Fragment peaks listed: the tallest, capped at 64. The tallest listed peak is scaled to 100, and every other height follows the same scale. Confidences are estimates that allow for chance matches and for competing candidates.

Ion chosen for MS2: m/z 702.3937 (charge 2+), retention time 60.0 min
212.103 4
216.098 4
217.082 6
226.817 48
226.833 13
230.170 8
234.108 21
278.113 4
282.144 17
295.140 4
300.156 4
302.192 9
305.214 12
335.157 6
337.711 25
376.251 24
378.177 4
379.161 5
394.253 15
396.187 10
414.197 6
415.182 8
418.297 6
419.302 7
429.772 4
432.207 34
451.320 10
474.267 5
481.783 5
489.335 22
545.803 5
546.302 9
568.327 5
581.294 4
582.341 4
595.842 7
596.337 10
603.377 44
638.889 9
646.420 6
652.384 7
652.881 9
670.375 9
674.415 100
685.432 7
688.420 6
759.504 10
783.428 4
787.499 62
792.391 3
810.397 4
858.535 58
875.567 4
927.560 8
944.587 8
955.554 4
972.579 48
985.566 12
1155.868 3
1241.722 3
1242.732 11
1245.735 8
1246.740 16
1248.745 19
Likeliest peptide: (tmtpro)-AINALANPTTN
How sure: 0.99
Intensity explained: 58%
Bond coverage: 9 of 10
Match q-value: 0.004
Observed mass: 1402.773 Da
Order not shown by the fragments: T10-N11
What each peak is: y2 at 234.108; y3 at 335.157; y4 at 432.207; b1 at 376.251; b2 at 489.335; b3 at 603.377; b4 at 674.415; b5 at 787.499; b6 at 858.535; b7 at 972.579; y2-18 at 216.098; y2-17 at 217.082; y4-18 at 414.197; y4-17 at 415.182; b7-17 at 955.554; a4 at 646.420; a5 at 759.504; a7 at 944.587; internal-NP at 212.103; internal-PTT-18 at 282.144; internal-PTT at 300.156; intact tag at 305.214

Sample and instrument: Peptides were produced with trypsin as the protease. Instrument of acquisition: Orbitrap Fusion Lumos.